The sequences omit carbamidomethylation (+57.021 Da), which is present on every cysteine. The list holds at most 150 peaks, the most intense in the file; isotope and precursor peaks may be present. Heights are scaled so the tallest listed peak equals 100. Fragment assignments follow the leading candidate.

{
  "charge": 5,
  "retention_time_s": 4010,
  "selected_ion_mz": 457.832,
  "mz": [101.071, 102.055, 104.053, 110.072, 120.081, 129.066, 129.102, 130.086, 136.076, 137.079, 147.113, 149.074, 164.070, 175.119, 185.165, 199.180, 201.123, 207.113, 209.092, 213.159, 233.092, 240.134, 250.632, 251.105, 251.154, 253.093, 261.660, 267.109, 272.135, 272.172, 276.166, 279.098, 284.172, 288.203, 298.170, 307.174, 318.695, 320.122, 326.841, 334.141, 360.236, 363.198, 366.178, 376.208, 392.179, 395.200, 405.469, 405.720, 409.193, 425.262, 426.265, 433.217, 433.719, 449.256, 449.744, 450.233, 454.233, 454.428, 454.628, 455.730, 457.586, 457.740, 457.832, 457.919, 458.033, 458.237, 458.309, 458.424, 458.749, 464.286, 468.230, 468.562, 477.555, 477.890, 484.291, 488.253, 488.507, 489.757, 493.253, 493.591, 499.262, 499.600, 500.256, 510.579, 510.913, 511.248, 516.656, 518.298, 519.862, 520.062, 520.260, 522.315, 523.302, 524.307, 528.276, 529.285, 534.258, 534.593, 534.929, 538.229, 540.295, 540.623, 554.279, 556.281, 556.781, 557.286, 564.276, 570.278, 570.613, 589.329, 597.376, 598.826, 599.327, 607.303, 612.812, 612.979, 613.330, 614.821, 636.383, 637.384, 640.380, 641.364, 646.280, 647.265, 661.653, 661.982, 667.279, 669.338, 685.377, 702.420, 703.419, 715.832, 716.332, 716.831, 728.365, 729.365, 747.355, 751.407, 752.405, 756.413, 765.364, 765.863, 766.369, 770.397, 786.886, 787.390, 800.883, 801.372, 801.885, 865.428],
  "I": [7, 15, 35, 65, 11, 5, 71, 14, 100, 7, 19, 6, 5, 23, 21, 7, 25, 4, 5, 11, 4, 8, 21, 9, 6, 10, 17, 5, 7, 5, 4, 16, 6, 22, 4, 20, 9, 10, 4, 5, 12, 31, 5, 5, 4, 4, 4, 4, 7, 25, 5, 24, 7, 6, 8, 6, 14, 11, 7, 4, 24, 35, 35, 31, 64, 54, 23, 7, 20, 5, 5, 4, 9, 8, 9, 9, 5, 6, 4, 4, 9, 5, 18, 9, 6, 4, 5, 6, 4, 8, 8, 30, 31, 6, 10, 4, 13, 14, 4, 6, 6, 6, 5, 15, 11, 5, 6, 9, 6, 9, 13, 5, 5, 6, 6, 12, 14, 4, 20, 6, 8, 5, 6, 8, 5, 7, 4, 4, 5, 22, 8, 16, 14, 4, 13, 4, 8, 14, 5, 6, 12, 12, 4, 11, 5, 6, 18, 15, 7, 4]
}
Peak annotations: 175.119 y1, 288.203 y2, 425.262 y3, 522.315 y4, 261.660 y4^2+, 685.377 y5, 756.413 y6, 598.826 y10^2+, 540.295 y13^3+, 272.135 b2, 409.193 b3, 667.279 b5, 334.141 b5^2+, 715.832 b11^2+, 477.555 b11^3+, 765.364 b12^2+, 510.579 b12^3+, 800.883 b13^2+, 534.258 b13^3+, 454.233 p-18^5+, 454.428 p-17^5+, 457.832 p^5+, 520.260 int. HERP, 102.055 imm E, 110.072 imm H, 120.081 imm F, 136.076 imm Y, 137.079 imm Y isotope, 426.265 y3 isotope, 454.628 p-17^5+ isotope, 458.033 p^5+ isotope, 458.237 p^5+ 2nd isotope, 477.890 b11^3+ isotope, 510.913 b12^3+ isotope, 511.248 b12^3+ 2nd isotope, 534.593 b13^3+ isotope, 534.929 b13^3+ 2nd isotope, 599.327 y10^2+ isotope, 716.332 b11^2+ isotope, 716.831 b11^2+ 2nd isotope, 765.863 b12^2+ isotope, 766.369 b12^2+ 2nd isotope
Sequence: S[Formyl]RHEEHERPPFVAYPHLR
Confidence in the match: 45%
Other contenders: [Formyl]-SRHEEHERPPFVAYPHLR (confidence 40%); something unlisted (confidence 15%)
Organism: Mus musculus

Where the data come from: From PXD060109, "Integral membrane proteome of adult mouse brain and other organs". Sampled organism(s): Mus musculus. Recorded for this sample: genotype: wild type; material: forebrain; extract: integral membrane fraction (carbonate-extracted); time: adult. Peptides were produced with trypsin as the protease.